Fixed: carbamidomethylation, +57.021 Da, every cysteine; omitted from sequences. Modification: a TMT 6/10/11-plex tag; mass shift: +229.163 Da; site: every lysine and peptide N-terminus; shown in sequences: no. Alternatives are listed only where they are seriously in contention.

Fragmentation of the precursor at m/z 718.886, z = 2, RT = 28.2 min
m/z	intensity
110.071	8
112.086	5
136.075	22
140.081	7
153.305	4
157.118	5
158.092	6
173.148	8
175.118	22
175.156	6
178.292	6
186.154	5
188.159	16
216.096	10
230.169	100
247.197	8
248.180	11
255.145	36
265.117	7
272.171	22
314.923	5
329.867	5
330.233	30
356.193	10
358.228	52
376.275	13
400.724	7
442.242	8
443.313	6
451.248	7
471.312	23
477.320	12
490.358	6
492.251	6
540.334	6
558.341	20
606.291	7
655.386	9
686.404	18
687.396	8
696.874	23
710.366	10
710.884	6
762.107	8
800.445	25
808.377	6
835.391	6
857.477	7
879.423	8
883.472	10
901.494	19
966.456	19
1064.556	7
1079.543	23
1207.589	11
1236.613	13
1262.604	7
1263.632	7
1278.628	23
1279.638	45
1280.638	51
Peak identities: {"y1": 175.118, "y2": 272.171, "y7": 879.423, "y8": 966.456, "y9": 1079.543, "b1": 358.228, "b2": 471.312, "b3": 558.341, "b4": 686.404, "b5": 800.445, "b6": 901.494, "b7": 1064.556, "y1-NH3": 158.092, "y2-NH3": 255.145, "y3-NH3": 356.193, "b3-H2O": 540.334, "a1": 330.233, "a2": 443.313, "p-NH3^2+": 710.366, "internal SQ": 216.096, "internal TY": 265.117, "immonium R-NH3": 112.086, "immonium Y": 136.075, "intact tag": 230.169}
Candidate: QLSQNTYTPR (secure)
Modifications: only the fixed ones; Backbone bonds with an ion: 9 of 9; Protein match: Transferrin receptor protein 1 (Tfrc, Q62351); Residues: 148-157; Species: Mus musculus; Order not shown by the fragments: none

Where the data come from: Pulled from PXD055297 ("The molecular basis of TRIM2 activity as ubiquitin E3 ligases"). The study's record names Homo sapiens and Mus musculus. Recorded for this sample: method: TMT isobaric labelling, high pH reversed-phase fractionation, nanoLC-MS/MS DDA; fraction: fraction 11. Proteolysis was carried out with trypsin. Precursor fragmentation: HCD.